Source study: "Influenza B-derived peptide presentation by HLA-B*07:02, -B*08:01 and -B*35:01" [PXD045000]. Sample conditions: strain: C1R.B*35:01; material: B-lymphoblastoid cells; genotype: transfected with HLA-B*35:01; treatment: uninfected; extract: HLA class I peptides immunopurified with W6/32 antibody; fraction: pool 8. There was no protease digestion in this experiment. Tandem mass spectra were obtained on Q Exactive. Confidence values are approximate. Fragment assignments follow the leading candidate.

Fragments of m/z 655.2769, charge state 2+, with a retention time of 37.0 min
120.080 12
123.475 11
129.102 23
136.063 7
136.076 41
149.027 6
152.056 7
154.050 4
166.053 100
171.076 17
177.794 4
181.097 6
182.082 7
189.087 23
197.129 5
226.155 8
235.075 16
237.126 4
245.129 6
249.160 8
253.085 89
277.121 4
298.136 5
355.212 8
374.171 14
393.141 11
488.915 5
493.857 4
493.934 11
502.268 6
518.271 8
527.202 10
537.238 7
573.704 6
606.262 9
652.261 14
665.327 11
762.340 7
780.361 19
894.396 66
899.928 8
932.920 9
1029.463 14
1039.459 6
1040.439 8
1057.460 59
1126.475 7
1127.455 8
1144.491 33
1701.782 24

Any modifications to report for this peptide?
Yes, specifically oxidation on M10.

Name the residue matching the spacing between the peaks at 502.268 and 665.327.
Taking the difference yields 163.059, in agreement with tyrosine (Y), residue mass 163.063.

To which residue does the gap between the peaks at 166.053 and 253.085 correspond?
Measured gap 87.032 versus residue mass 87.032: a match to serine (S).

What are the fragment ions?
166.053 (y1); 253.085 (y2); 226.155 (b2); 502.268 (b4); 665.327 (b5); 780.361 (b6); 894.396 (b7); 1057.460 (b8); 1144.491 (b9); 189.087 (y2-CH4SO); 235.075 (y2-H2O); 355.212 (b3-H2O); 762.340 (b6-H2O); 1039.459 (b8-H2O); 1040.439 (b8-NH3); 1126.475 (b9-H2O); 1127.455 (b9-NH3); 1029.463 (a8); 245.129 (int PF); 374.171 (int PFE); 393.141 (int YDN); 652.261 (int PFEYD); 120.080 (F immonium); 136.076 (Y immonium)

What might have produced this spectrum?
KPFEYDNYSM(+15.99)
ID confidence: almost certain
Not ruled out: none